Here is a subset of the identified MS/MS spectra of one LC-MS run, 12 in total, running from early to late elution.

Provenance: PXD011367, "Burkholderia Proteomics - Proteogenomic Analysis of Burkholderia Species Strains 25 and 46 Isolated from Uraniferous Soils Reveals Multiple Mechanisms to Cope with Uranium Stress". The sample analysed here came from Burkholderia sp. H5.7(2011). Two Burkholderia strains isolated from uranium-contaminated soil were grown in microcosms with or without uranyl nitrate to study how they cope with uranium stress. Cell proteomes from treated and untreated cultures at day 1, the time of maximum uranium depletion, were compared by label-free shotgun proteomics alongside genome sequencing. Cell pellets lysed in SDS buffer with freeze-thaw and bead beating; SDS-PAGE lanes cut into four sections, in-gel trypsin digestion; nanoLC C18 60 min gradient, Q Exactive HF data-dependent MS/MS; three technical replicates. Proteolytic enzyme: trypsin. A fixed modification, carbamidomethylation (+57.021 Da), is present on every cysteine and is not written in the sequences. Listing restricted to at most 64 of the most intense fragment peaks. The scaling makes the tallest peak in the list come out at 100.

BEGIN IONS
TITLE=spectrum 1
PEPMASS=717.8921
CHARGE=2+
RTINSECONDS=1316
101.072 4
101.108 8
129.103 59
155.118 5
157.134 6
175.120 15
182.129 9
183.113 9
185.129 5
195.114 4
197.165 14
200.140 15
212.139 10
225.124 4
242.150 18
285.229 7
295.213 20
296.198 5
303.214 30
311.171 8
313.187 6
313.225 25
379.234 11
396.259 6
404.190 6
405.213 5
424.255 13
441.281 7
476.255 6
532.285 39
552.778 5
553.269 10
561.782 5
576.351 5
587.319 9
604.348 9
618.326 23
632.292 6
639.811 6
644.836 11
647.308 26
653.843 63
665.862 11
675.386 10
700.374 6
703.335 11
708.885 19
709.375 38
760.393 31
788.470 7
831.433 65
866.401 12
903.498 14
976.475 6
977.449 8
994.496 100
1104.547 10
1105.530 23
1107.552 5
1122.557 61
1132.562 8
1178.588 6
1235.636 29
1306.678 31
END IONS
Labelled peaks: 994.496 (y8) | 831.433 (y7) | 653.843 (y11(2+)) | 1122.557 (y9) | 129.103 (y1-H2O) | 532.285 (y4) | 709.375 (precursor-NH3(2+)) | 1306.678 (y11) | 760.393 (y6) | 303.214 (y2) | 1235.636 (y10) | 647.308 (y5) | 313.225 (b3) | 1105.530 (y9-NH3) | 618.326 (y10(2+)) | 295.213 (b3-H2O) | 708.885 (precursor-H2O(2+)) | 242.150 (internal-IQ) | 200.140 (b2) | 903.498 (b8) | 424.255 (b4-NH3) | 644.836 (b11(2+)) | 1104.547 (y9-H2O) | 675.386 (b6) | 553.269 (y9-NH3(2+)) | 183.113 (b2-NH3) | 604.348 (b5) | 182.129 (b2-H2O) | 587.319 (b5-NH3) | 101.108 (a1) | 1132.562 (b10) | 441.281 (b4) | 788.470 (b7) | 285.229 (a3) | 313.187 (internal-AIQ) | 157.134 (internal-AI-CO) | 976.475 (y8-H2O) | 476.255 (internal-AIQY) | 185.129 (internal-AI) | 552.778 (y9-H2O(2+)) | 576.351 (a5) | 561.782 (y9(2+)) | 296.198 (b3-NH3) | 405.213 (internal-IQY) | 101.072 (imm Q)
Top hit: KAIQYAIDNDRK [99%]

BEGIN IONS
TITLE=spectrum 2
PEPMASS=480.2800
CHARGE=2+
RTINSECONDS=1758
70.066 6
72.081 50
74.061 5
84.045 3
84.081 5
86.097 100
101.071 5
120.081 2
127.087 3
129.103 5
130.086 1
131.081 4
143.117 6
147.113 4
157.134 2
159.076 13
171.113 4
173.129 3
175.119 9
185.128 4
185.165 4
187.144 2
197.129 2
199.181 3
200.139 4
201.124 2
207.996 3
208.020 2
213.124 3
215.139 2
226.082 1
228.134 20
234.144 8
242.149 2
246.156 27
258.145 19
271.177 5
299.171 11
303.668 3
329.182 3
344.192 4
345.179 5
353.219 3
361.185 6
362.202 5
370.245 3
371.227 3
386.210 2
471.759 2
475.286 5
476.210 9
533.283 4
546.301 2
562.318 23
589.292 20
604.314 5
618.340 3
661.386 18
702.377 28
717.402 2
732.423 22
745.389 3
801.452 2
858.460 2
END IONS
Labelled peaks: 86.097 (imm L/I) | 72.081 (imm V) | 562.318 (y5) | 732.423 (y7) | 228.134 (b3) | 661.386 (y6) | 299.171 (b4) | 234.144 (y2) | 143.117 (internal-GI-CO) | 84.081 (imm K-NH3) | 362.202 (y3) | 271.177 (a4) | 475.286 (y4) | 129.103 (y1-H2O) | 345.179 (y3-NH3) | 101.071 (imm Q) | 171.113 (internal-GI) | 147.113 (y1) | 200.139 (a3) | 344.192 (y3-H2O) | 185.128 (internal-IA) | 173.129 (internal-SL-CO) | 84.045 (imm Q-NH3) | 329.182 (internal-SLQ) | 157.134 (internal-IA-CO) | 201.124 (internal-SL) | 242.149 (internal-LQ) | 130.086 (y1-NH3)
Top hit: GGIAVSLQSK [99%]
Looks chimeric with: TGVLIDDAR (2+), giving 159.076 (b2) | 175.119 (y1) | 246.156 (y2) | 258.145 (b3) | 361.185 (y3) | 371.227 (b4) | 476.210 (y4) | 589.292 (y5) | 702.377 (y6)

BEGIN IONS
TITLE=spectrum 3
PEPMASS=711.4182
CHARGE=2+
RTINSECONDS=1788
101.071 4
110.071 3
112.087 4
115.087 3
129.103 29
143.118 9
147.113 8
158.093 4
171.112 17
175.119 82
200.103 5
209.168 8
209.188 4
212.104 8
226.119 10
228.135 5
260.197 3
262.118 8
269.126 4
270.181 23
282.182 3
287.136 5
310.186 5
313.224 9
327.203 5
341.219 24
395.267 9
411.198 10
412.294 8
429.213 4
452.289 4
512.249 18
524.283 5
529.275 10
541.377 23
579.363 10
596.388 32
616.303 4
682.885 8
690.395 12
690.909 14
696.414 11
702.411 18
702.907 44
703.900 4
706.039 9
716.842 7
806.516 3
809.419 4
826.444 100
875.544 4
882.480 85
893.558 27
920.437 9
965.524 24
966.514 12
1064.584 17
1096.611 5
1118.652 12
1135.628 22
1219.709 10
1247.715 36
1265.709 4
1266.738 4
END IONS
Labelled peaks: 826.444 (y7) | 175.119 (y1) | 702.907 (precursor-NH3(2+)) | 1247.715 (b12) | 596.388 (b6) | 893.558 (b9) | 341.219 (b4) | 965.524 (y8-NH3) | 270.181 (b3) | 1135.628 (y10-NH3) | 512.249 (y4-NH3) | 702.411 (precursor-H2O(2+)) | 171.112 (b2) | 1064.584 (y9-NH3) | 1118.652 (b11) | 529.275 (y4) | 226.119 (internal-PQ) | 579.363 (b6-NH3) | 143.118 (a2) | 313.224 (a4) | 327.203 (internal-GVAV) | 228.135 (internal-GVA) | 287.136 (y2-NH3) | 616.303 (y5) | 875.544 (b9-H2O) | 809.419 (y7-NH3) | 112.087 (imm R-NH3) | 101.071 (imm Q) | 158.093 (y1-NH3) | 806.516 (b8)
Top hit: LGVAVRPLSPQER [99%]

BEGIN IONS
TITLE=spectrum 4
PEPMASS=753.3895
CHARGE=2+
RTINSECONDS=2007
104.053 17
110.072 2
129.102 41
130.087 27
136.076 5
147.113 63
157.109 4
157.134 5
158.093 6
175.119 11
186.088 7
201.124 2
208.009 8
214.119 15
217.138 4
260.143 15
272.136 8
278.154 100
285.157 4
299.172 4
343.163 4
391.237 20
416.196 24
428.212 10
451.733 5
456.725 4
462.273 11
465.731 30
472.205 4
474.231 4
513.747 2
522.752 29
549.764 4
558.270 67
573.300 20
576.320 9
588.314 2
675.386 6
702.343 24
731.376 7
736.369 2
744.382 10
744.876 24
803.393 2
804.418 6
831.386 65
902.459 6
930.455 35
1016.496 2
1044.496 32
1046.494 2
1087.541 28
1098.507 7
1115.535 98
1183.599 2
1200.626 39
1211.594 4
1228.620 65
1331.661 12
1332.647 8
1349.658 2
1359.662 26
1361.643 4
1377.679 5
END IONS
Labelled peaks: 278.154 (y2) | 1115.535 (b10) | 558.270 (b10(2+)) | 831.386 (b7) | 1228.620 (b11) | 147.113 (y1) | 129.102 (y1-H2O) | 1200.626 (a11) | 930.455 (b8) | 1044.496 (b9) | 465.731 (b8(2+)) | 522.752 (b9(2+)) | 1087.541 (a10) | 130.087 (y1-NH3) | 1359.662 (b12) | 744.876 (precursor-NH3(2+)) | 702.343 (b6) | 416.196 (b7(2+)) | 573.300 (b5) | 391.237 (y3) | 104.053 (imm M) | 214.119 (internal-VN) | 260.143 (y2-H2O) | 1331.661 (y12-H2O) | 462.273 (y4) | 744.382 (precursor-H2O(2+)) | 576.320 (y5) | 1332.647 (y12-NH3) | 272.136 (b2) | 186.088 (internal-NA) | 1098.507 (b10-NH3) | 675.386 (y6) | 902.459 (a8) | 158.093 (internal-NA-CO) | 472.205 (internal-EEVN) | 343.163 (b6-NH3(2+)) | 1211.594 (b11-NH3) | 299.172 (internal-NAI) | 285.157 (internal-VNA) | 456.725 (b8-H2O(2+)) | 474.231 (b4) | 803.393 (a7) | 513.747 (b9-H2O(2+)) | 1016.496 (a9) | 201.124 (internal-TV) | 1349.658 (y12)
Top hit: RDTTVEEVNAIMK [99%]

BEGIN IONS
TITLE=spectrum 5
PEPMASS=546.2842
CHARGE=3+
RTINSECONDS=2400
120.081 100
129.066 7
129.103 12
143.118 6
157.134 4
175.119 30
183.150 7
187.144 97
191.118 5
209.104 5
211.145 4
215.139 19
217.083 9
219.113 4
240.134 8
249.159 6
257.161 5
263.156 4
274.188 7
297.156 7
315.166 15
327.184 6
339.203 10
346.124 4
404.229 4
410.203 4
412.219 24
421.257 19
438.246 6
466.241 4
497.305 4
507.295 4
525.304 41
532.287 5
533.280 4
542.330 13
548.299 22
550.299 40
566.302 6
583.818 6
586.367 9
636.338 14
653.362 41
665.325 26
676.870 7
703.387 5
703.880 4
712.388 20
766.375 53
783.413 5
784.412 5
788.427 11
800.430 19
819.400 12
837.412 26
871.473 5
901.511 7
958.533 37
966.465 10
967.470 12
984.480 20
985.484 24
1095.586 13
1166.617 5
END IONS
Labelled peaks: 120.081 (imm F) | 766.375 (y6) | 653.362 (b6) | 525.304 (b5) | 550.299 (y4) | 175.119 (y1) | 837.412 (y7) | 665.325 (y5) | 412.219 (b4) | 985.484 (y8+i) | 984.480 (y8) | 421.257 (y3) | 800.430 (b7) | 315.166 (b3) | 636.338 (b6-NH3) | 819.400 (y7-H2O) | 967.470 (y8-H2O+i) | 966.465 (y8-H2O) | 339.203 (internal-PLQ) | 217.083 (internal-TD) | 297.156 (b3-H2O) | 183.150 (internal-PL-CO) | 274.188 (y2) | 327.184 (b6(2+)) | 532.287 (y4-H2O) | 871.473 (b8) | 257.161 (y2-NH3) | 191.118 (internal-FA-CO) | 497.305 (a5) | 219.113 (internal-FA) | 507.295 (b5-H2O) | 211.145 (internal-PL) | 346.124 (internal-TDE) | 404.229 (y3-NH3) | 263.156 (b5(2+)) | 410.203 (y7-H2O(2+))
Top hit: KGEPLQFATDEFVR [99%]

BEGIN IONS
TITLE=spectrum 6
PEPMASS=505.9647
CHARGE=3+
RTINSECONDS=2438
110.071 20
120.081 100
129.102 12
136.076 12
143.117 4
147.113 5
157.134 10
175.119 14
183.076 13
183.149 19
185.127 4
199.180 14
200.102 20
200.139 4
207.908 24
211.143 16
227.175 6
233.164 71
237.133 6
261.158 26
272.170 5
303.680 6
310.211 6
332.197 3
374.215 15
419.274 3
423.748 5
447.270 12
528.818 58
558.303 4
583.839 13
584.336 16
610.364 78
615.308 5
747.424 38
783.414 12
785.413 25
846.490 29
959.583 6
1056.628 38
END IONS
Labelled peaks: 120.081 (imm F) | 610.364 (y5) | 233.164 (a2) | 528.818 (y9(2+)) | 747.424 (y6) | 1056.628 (y9) | 846.490 (y7) | 261.158 (b2) | 110.071 (imm H) | 200.102 (internal-AQ) | 183.149 (internal-PI-CO) | 211.143 (internal-PI) | 584.336 (y10-NH3(2+)) | 374.215 (y6(2+)) | 175.119 (y1) | 447.270 (internal-PIVH) | 157.134 (internal-LA-CO) | 310.211 (internal-PIV) | 237.133 (internal-VH) | 959.583 (y8) | 272.170 (y2) | 423.748 (y7(2+)) | 185.127 (internal-LA) | 332.197 (b3)
Top hit: FLAQPIVHPLQPR [99%]

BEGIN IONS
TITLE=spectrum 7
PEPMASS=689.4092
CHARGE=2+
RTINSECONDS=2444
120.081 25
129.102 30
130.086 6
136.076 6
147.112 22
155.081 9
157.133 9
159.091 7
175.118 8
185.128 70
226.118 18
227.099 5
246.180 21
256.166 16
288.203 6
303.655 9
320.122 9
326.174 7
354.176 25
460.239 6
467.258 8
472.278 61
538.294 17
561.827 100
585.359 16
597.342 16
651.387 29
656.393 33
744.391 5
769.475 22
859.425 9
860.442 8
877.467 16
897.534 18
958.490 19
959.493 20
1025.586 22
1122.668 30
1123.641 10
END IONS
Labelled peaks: 561.827 (y11(2+)) | 185.128 (b2) | 472.278 (y4) | 656.393 (y6) | 1122.668 (y11) | 129.102 (y1-H2O) | 354.176 (internal-PGAQ) | 147.112 (y1) | 1025.586 (y10) | 769.475 (y7) | 246.180 (y2) | 226.118 (internal-APG) | 897.534 (y8) | 538.294 (internal-PGAQIA) | 597.342 (y12(2+)) | 256.166 (b3) | 585.359 (y5) | 157.133 (a2) | 155.081 (internal-PG) | 467.258 (internal-PGAQI) | 130.086 (y1-NH3)
Top hit: IAAPGAQIALPEVK [99%]

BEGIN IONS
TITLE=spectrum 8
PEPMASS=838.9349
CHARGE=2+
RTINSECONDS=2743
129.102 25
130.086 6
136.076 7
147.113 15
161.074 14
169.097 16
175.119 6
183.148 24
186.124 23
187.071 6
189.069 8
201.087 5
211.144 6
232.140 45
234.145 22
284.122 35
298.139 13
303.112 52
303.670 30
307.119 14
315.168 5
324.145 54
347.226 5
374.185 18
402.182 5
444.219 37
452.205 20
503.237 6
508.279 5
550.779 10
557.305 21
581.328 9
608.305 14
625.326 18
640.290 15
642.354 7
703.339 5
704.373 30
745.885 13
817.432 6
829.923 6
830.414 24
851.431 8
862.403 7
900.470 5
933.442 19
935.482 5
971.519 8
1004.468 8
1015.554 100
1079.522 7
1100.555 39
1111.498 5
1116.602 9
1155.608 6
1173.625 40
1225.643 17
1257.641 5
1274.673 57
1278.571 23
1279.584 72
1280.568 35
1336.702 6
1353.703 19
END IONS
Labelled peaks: 324.145 (b2) | 129.102 (y1-H2O) | 830.414 (precursor-NH3(2+)) | 234.145 (y2) | 452.205 (b3) | 1353.703 (y12) | 1225.643 (y11) | 147.113 (y1) | 745.885 (y13(2+)) | 581.328 (y5) | 136.076 (imm Y) | 1079.522 (b9-NH3) | 829.923 (precursor-H2O(2+)) | 130.086 (y1-NH3) | 1336.702 (y12-NH3) | 347.226 (y3)
Top hit: WHQFNLQAAYALSK [95%]
Looks chimeric with: GMNVTGTPTIFLPDGR (2+), giving 175.119 (y1) | 189.069 (b2) | 232.140 (y2) | 303.112 (b3) | 402.182 (b4) | 444.219 (y4) | 557.305 (y5) | 704.373 (y6) | 1015.554 (y9) | 1116.602 (y10) | 1173.625 (y11) | 1274.673 (y12)

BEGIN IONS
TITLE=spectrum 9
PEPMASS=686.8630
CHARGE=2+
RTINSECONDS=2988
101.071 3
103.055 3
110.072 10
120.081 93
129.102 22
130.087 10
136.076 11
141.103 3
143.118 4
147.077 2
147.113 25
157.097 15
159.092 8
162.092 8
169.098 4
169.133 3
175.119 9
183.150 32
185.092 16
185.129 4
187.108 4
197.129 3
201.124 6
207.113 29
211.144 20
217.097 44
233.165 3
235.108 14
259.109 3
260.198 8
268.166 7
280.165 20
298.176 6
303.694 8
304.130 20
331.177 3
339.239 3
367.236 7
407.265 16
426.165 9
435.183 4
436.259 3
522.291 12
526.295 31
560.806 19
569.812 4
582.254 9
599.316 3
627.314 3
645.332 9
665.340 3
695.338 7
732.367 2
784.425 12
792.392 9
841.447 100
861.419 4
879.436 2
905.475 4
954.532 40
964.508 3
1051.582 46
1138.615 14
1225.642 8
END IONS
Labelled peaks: 841.447 (y7) | 120.081 (imm F) | 1051.582 (y9) | 217.097 (b2-H2O) | 954.532 (y8) | 183.150 (internal-PL-CO) | 526.295 (y9(2+)) | 207.113 (a2) | 147.113 (y1) | 129.102 (y1-H2O) | 211.144 (internal-PL) | 280.165 (internal-SPL-H2O) | 304.130 (b3-H2O) | 560.806 (y10-H2O(2+)) | 407.265 (y3) | 185.092 (internal-SP) | 157.097 (internal-GV) | 235.108 (b2) | 1138.615 (y10) | 522.291 (y4) | 784.425 (y6) | 136.076 (imm Y) | 130.087 (y1-NH3) | 426.165 (internal-YDF) | 260.198 (y2) | 1225.642 (y11) | 367.236 (internal-PLGV) | 268.166 (internal-PLG) | 298.176 (internal-SPL) | 569.812 (y10(2+))
Top hit: FSSPLGVYDFIK [99%]

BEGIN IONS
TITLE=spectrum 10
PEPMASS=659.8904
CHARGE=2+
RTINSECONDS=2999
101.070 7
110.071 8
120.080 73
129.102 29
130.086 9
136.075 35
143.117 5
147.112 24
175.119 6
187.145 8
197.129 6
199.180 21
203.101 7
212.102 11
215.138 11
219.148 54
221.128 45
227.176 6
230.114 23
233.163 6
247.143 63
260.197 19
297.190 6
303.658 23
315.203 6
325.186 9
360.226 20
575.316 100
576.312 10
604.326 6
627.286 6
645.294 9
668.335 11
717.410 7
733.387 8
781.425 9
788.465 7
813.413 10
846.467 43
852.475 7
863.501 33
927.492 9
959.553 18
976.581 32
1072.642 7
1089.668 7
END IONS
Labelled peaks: 575.316 (y5) | 120.080 (imm F) | 247.143 (b2) | 219.148 (a2) | 846.467 (y8) | 129.102 (y1-H2O) | 147.112 (y1) | 199.180 (internal-LL-CO) | 360.226 (b3) | 959.553 (y9) | 215.138 (internal-TI) | 130.086 (y1-NH3) | 187.145 (internal-TI-CO) | 1072.642 (y10) | 197.129 (internal-TI-H2O) | 227.176 (internal-LL)
Top hit: FVLLGTIPPSFK [90%]

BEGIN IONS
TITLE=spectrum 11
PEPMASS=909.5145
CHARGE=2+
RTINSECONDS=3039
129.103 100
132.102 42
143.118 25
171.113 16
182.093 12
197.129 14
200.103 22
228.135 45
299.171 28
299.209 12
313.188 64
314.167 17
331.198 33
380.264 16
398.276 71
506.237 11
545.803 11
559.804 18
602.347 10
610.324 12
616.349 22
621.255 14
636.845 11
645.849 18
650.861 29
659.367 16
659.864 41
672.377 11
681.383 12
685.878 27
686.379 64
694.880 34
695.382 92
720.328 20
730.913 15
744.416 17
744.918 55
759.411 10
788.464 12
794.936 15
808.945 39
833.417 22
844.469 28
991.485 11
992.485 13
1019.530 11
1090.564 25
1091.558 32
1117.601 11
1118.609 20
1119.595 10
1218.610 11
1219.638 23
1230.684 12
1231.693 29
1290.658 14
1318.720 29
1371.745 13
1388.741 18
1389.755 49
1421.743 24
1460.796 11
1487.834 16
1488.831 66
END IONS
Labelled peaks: 398.276 (b4) | 313.188 (y3-H2O) | 132.102 (y1) | 694.880 (b14(2+)) | 331.198 (y3) | 299.171 (internal-AVQ) | 685.878 (b14-H2O(2+)) | 143.118 (a2) | 1388.741 (b14) | 314.167 (y3-NH3) | 744.416 (b15(2+)) | 380.264 (b4-H2O) | 171.113 (b2) | 659.367 (b13(2+)) | 1487.834 (b15) | 299.209 (b3) | 1230.684 (b12) | 1117.601 (b11) | 506.237 (internal-PGHVD) | 672.377 (b7-NH3)
Top hit: GIKVPGHVDDVLSAVQAL [99%]

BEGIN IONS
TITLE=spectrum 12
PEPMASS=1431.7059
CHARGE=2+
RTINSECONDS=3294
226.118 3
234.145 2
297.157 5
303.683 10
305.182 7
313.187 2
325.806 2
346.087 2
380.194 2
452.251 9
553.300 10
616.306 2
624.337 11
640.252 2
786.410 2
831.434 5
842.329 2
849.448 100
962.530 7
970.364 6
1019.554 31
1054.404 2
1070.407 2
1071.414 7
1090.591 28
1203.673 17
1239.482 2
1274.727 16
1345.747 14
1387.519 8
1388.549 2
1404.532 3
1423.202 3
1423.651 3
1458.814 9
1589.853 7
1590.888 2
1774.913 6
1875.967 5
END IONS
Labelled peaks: 849.448 (y8) | 1019.554 (y10) | 1090.591 (y11) | 1203.673 (y12) | 1345.747 (y14) | 624.337 (y6) | 553.300 (y5) | 452.251 (y4) | 962.530 (y9) | 1071.414 (b10-NH3) | 305.182 (y3) | 297.157 (internal-PQA) | 831.434 (y8-H2O) | 1423.202 (precursor-NH3(2+)) | 226.118 (internal-PQ) | 616.306 (internal-PQATFA) | 313.187 (b3) | 640.252 (b6-H2O) | 346.087 (internal-DDD) | 234.145 (y2)
Top hit: QAIDDDSNQTGQMLAALAGLPQATFASK [99%]